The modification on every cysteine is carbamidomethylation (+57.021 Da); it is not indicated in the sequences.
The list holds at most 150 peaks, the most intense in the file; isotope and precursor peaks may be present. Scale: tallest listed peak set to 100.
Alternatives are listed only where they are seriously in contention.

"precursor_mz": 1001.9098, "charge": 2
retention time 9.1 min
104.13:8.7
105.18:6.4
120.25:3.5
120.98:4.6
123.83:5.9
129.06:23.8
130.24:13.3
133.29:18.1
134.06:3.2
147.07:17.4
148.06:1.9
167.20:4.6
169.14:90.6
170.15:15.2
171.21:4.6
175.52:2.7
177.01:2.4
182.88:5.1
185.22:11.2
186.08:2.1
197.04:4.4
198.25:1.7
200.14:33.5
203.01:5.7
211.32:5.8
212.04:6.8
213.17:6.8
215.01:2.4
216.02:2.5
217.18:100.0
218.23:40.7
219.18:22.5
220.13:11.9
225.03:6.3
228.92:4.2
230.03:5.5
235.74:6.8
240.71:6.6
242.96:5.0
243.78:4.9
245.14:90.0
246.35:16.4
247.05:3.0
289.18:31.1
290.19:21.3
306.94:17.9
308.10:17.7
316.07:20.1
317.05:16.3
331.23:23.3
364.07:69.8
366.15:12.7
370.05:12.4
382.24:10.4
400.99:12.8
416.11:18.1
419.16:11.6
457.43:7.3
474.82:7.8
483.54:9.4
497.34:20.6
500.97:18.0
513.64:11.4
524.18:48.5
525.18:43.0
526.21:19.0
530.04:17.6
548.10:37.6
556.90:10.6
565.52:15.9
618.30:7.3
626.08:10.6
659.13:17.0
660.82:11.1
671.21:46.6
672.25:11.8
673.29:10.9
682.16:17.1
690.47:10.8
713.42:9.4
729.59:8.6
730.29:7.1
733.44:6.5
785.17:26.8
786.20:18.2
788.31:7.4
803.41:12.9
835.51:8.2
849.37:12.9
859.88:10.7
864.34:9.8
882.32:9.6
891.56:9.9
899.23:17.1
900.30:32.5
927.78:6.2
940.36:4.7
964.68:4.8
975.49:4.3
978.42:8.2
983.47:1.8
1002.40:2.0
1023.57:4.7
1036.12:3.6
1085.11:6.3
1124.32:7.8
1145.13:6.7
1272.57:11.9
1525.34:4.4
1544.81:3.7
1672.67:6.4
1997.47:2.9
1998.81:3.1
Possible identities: {"IMAQCEEEINNFCGCK": 0.99}
PTMs: only the fixed ones
Molecular formula: C80H127N23O29S4
Calculated monoisotopic mass: 2001.8053 Da
Precursor error: -0.1 ppm
Matched intensity: 35%
Bond coverage: 10 of 15
Precursor neutral mass: 2001.805 Da
Order taken from the database: I1-M2, Q4-E6, E7-I9
Fragment annotation:
  217.18 a2
  245.14 b2
  364.07 y3
  524.18 y4
  671.21 y5
  289.18 y2-H2O
  785.17 y6
  129.06 y1-H2O
  316.07 b3
  416.11 a4
  306.94 y2
  147.07 y1
  899.23 y7
  672.25 y5 M+1
  882.32 y7-NH3
  104.13 imm(M)
  1124.32 y9-NH3
  733.44 b6

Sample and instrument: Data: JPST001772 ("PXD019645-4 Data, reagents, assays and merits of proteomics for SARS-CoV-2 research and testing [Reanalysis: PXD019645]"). Proteins were digested with trypsin. The mass spectrometer was Orbitrap Fusion Lumos. Fragments were measured at unit resolution, so match them within 0.5 m/z.